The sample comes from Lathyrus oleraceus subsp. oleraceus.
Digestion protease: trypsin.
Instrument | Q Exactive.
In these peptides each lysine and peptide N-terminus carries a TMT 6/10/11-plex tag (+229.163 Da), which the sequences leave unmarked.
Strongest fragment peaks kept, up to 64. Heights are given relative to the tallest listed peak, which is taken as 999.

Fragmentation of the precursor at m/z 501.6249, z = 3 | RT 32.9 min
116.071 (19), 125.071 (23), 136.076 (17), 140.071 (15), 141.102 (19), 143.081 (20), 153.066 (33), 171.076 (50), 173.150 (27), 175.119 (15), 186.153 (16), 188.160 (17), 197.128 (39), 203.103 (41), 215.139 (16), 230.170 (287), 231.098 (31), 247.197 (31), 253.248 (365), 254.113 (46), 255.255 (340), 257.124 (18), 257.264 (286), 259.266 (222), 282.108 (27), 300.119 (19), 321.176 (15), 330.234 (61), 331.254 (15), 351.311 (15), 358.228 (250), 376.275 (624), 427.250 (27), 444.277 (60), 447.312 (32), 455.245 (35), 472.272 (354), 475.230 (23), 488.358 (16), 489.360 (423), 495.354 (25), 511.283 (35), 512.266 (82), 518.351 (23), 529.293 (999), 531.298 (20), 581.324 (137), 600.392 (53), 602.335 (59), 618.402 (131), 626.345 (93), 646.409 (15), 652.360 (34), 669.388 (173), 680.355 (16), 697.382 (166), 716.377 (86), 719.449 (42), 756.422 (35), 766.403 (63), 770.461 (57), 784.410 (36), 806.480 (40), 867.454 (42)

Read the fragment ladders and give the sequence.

Converting the precursor at m/z 501.6249 (3+) to neutral mass gives 1501.853 Da.

y ions: C-terminus first, starting mass water plus a proton (19.018):
y1 376.275: +357.257 = K(+229.16)
y2 489.360: +113.085 = L/I
y3 618.402: +129.042 = E
y4 719.449: +101.047 = T
y5 806.480: +87.031 = S
Delta (MH+ - last y): 696.38 = an unassigned stretch

b series, read from the N-terminus, beginning at a proton (1.007):
b1 358.228: +357.221 = Q with the terminal +229.16
b2 472.272: +114.044 = N
b3 529.293: +57.021 = G
b4 626.345: +97.052 = P
b5 697.382: +71.037 = A
b6 784.410: +87.028 = S

The spectrum is assigned to QNGPASTEIK, calculated mass 1501.851 Da. The ladders do not distinguish L from I.

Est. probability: 99%
Peak assignments: 376.275 y_1, 489.360 y_2, 618.402 y_3, 719.449 y_4, 806.480 y_5, 358.228 b_1, 472.272 b_2, 529.293 b_3, 626.345 b_4, 697.382 b_5, 784.410 b_6, 600.392 y_3-H2O, 455.245 b_2-NH3, 511.283 b_3-H2O, 512.266 b_3-NH3, 680.355 b_5-NH3, 766.403 b_6-H2O, 867.454 b_7-H2O, 330.234 a_1, 444.277 a_2, 669.388 a_5, 756.422 a_6, 203.103 internal TE-CO, 231.098 internal TE, 230.170 tag ion